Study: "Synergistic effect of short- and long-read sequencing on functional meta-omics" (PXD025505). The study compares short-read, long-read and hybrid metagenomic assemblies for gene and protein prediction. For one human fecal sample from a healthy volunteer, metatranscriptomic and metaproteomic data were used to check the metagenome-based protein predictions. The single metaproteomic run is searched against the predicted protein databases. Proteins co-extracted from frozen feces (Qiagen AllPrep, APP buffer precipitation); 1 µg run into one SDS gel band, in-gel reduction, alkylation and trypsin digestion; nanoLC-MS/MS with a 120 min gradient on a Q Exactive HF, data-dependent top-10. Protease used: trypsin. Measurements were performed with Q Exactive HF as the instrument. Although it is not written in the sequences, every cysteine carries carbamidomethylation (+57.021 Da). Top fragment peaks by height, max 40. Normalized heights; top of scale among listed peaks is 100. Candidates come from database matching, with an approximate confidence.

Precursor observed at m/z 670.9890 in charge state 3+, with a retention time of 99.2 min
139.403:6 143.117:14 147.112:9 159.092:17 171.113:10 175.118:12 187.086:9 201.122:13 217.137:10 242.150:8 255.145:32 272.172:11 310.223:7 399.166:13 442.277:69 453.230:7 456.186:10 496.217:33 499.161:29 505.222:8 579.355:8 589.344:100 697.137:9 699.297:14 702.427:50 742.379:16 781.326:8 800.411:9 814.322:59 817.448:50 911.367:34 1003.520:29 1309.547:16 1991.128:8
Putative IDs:
* MAIHMDDPPWDIFGLPR (high, 99%)
Modified residues: none
Molecular formula: C92H135N23O24S2
Calculated monoisotopic mass: 2009.9492 Da
Precursor error: -2.0 ppm
Explained intensity: 82%
Neutral mass: 2009.945 Da
Order taken from the database: M1-H4, M5-D6, G14-L15
Assignments: 589.344 -> y5+, 442.277 -> y4+, 814.322 -> b7+, 702.427 -> y6+, 817.448 -> y7+, 911.367 -> b8+, 496.217 -> internal DPPW, 255.145 -> y2-NH3+, 1003.520 -> y8+, 499.161 -> internal HMDD, 159.092 -> imm. W, 1309.547 -> b11+, 699.297 -> b6+, 143.117 -> internal GL-CO, 399.166 -> internal PWD, 175.118 -> y1+, 272.172 -> y2+, 456.186 -> b8++, 171.113 -> internal GL, 453.230 -> b4+